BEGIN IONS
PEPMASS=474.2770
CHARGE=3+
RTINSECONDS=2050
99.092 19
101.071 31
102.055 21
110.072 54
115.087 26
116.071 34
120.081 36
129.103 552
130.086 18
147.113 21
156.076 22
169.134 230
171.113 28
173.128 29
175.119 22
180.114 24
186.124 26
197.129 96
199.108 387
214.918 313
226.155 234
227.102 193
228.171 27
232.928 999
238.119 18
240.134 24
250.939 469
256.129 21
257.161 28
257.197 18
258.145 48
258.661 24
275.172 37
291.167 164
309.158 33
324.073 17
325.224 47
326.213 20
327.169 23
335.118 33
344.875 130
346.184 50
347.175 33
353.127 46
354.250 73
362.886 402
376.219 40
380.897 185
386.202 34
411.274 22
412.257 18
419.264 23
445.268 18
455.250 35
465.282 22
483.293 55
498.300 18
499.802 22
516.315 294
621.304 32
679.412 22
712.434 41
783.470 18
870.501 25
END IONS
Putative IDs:
  PEPVKSAPVPKKGS	firm
Mods: none
Chemical formula: C64H109N17O19
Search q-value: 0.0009
Organism: Homo sapiens
Identified fragments:
imm E 102.06
a2 199.11
b2 227.10
y5²⁺ 258.66
y3 291.17
y4 419.26
y5-H2O 498.30
y10²⁺ 499.80
y5 516.32
y7 712.43
y8 783.47
y9 870.50

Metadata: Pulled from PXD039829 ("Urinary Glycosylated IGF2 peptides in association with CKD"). Biological source: Homo sapiens. The sample: material: urine; method: CE-MS/MS, Orbitrap Velos, positive mode, HCD. The peptides were not produced by a protease digestion step.